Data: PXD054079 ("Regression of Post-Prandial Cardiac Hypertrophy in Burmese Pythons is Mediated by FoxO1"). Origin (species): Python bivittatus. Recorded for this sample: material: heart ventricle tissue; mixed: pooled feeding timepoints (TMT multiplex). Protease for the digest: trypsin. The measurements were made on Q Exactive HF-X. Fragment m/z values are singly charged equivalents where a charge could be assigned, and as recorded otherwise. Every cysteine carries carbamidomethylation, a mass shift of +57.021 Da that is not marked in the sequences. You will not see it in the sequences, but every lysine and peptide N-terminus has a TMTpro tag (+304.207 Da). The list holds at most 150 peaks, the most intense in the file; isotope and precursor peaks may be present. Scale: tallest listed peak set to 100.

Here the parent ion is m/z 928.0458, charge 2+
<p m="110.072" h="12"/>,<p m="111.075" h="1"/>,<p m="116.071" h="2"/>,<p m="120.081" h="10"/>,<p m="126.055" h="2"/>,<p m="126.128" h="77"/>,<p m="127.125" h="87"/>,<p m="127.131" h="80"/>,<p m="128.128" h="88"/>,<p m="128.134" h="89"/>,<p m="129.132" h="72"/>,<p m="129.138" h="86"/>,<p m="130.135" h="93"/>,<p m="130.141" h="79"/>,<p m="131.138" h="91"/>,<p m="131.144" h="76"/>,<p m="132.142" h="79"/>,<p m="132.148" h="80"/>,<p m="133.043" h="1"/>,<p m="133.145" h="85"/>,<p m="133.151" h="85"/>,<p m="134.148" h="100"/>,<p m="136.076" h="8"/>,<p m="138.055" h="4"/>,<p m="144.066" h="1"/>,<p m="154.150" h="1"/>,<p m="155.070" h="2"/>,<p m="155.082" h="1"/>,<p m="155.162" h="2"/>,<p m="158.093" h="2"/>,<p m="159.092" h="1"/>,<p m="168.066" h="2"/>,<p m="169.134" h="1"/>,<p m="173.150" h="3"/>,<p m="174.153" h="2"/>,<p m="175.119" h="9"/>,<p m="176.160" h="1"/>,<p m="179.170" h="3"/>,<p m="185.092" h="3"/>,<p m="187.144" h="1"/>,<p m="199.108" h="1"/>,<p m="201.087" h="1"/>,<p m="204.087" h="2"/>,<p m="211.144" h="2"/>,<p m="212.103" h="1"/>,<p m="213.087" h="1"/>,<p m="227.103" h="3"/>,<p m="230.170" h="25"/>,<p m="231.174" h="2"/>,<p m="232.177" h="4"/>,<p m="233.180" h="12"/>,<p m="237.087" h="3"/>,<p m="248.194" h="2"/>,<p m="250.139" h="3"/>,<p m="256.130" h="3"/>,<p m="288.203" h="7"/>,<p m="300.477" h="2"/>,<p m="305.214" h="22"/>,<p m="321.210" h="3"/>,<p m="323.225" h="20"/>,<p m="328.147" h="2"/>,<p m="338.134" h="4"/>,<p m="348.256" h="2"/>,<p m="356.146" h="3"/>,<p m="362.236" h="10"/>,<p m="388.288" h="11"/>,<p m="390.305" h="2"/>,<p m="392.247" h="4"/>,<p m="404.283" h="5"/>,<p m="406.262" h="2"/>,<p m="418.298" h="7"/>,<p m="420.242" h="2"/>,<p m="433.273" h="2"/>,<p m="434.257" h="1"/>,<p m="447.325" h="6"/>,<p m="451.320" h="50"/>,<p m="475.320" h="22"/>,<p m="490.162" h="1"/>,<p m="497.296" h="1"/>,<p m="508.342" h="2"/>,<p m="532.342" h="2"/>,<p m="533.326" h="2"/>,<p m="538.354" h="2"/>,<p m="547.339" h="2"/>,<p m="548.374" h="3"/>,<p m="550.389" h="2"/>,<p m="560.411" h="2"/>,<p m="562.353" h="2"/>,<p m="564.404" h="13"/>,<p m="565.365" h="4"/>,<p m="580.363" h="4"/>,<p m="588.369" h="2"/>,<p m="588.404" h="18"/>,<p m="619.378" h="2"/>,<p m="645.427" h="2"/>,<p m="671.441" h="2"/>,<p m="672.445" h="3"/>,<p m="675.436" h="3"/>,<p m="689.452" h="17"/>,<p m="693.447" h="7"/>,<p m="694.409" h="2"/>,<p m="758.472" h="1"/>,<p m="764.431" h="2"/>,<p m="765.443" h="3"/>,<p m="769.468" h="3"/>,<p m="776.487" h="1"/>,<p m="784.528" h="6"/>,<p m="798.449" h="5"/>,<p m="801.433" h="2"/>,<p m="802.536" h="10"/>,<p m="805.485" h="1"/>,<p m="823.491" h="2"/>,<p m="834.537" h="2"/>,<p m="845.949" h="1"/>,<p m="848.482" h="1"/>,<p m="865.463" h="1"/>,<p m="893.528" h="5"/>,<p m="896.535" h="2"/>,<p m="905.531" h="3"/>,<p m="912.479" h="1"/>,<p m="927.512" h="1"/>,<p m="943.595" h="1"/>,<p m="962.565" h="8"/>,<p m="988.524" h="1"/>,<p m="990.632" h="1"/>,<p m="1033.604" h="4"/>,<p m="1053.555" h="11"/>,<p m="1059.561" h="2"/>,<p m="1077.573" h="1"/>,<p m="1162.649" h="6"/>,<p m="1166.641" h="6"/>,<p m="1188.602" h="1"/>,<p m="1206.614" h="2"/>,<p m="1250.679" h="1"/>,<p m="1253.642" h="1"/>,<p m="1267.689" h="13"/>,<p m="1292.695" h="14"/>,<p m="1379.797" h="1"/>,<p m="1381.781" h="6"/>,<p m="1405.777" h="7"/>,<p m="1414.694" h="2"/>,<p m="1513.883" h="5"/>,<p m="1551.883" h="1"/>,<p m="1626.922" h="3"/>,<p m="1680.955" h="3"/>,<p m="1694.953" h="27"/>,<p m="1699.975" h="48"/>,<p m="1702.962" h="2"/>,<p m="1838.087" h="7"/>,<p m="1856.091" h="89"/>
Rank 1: GIITICAEEIK (99%)
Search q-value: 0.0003; Protein: Copine-3 (LOC103058767, A0A9F2Q4K8); Position in protein: 1001-1011; Protein's organism: Python bivittatus
What each peak is:
126.13,reporter ion
127.13,reporter ion
127.13,reporter ion
128.13,reporter ion
128.13,reporter ion
129.13,reporter ion
129.14,reporter ion
130.14,reporter ion
130.14,reporter ion
131.14,reporter ion
131.14,reporter ion
132.14,reporter ion
132.15,reporter ion
133.04,C(cam) immonium
133.15,reporter ion
133.15,reporter ion
134.15,reporter ion
305.21,tag ion
362.24,b1
447.33,a2
451.32,y1
475.32,b2
490.16,int CAEE
560.41,a3
564.40,y2
588.40,b3
671.44,b4-18
675.44,y3-18
689.45,b4
693.45,y3
784.53,b5-18
802.54,b5
893.53,y5
962.57,b6
1033.60,b7
1053.56,y6
1162.65,b8
1166.64,y7
1267.69,y8